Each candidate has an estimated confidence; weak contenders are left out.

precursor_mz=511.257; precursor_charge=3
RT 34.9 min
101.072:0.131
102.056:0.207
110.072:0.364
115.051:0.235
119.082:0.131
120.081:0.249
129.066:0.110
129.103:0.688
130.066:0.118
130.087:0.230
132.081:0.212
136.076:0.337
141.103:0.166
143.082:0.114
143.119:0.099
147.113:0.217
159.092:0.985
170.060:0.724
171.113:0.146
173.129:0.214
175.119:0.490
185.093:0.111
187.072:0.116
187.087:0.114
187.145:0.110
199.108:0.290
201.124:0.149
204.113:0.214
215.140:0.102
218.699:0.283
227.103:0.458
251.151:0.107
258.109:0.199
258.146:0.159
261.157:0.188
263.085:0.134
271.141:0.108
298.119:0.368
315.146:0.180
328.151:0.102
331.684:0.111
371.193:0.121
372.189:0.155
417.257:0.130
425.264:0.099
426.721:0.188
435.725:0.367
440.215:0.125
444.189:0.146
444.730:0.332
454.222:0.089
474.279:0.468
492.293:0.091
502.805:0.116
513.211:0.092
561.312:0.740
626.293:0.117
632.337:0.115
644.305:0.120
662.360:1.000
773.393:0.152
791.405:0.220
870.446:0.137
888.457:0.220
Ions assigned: 662.360 -> y5 | 159.092 -> imm(W) | 561.312 -> y4 | 175.119 -> y1 | 474.279 -> y3 | 227.103 -> internal PE | 298.119 -> b2-NH3 | 435.725 -> y7-H2O++ | 444.730 -> y7++ | 199.108 -> internal PE-CO | 791.405 -> y6 | 888.457 -> y7 | 173.129 -> internal LS-CO | 102.056 -> imm(E) | 258.109 -> internal QE | 315.146 -> b2 | 773.393 -> y6-H2O | 201.124 -> internal LS | 444.189 -> b3 | 870.446 -> y7-H2O | 101.072 -> imm(Q) | 417.257 -> y2 | 371.193 -> internal QEL | 644.305 -> b5 | 626.293 -> b5-H2O | 331.684 -> y5++ | 185.093 -> internal SP | 328.151 -> internal PET
Best match: WQELSPETSGK[+114.0429]R 99%
PTMs: a diglycine remnant of ubiquitin on K11
Elemental formula: C65H102N20O23
Calculated monoisotopic mass: 1530.7427 Da
Intensity explained: 55%
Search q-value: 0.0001
Protein: E3 ubiquitin-protein ligase RNF216 (RNF216, Q9NWF9)
Protein positions: 415-426
Precursor neutral mass: 1530.749 Da
Stretches of unproven order: W1-Q2, L4-S5

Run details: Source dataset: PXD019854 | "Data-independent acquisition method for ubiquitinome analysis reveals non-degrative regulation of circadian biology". The specimen is from Homo sapiens. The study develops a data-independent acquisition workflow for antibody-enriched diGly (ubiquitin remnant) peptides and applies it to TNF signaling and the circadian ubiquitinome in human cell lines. Sample details: strain: U2OS; material: cells; treatment: MG132 (proteasome inhibitor); dose: 10 µM; time: 4 h; medium: DMEM with 10% fetal bovine serum; extract: diGly (K-ε-GG) antibody enrichment; fraction: pool P1. The proteins had been digested by trypsin. Run on Q Exactive, fragmented with HCD.